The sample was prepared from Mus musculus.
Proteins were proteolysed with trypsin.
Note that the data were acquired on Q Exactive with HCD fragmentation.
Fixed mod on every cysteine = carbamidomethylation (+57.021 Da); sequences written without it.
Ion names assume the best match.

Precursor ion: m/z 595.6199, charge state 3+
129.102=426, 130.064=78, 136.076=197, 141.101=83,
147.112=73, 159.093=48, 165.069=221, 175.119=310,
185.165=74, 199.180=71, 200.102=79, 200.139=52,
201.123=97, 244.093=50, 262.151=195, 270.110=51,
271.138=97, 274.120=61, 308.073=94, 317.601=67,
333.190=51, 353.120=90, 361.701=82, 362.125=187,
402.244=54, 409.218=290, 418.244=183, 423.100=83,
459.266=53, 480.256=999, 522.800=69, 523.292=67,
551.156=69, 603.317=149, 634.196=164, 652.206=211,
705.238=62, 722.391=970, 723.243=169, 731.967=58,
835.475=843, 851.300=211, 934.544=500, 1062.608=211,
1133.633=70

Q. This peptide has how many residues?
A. It has 14 residues.

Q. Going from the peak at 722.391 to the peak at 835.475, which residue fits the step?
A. The interval measures 113.084 and matches leucine or isoleucine (L/I), residue mass 113.084.

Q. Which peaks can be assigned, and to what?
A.
175.119	y1 +R
262.151	y2 +S
409.218	y3 +F
480.256	y4 +A
722.391	y5 +K(gg)
361.701	y5++
835.475	y6 +L
418.244	y6++
934.544	y7 +V
1062.608	y8 +Q
1133.633	y9 +A
308.073	b2 +M(ox)C
423.100	b3 +D
551.156	b4 +Q
652.206	b5 +T
723.243	b6 +A
851.300	b7 +Q
459.266	y7-NH3++
522.800	y8-H2O++
523.292	y8-NH3++
634.196	b5-H2O
705.238	b6-H2O
200.102	int AQ
244.093	int DQ

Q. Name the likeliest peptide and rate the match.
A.
1. M(ox)CDQTAQVLK(gg)AFSR	confident

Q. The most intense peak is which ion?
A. m/z 480.256 represents y4, namely the last 4 residues (AFSR), charge 1+.

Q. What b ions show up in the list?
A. b2, b3, b4, b5, b6 and b7.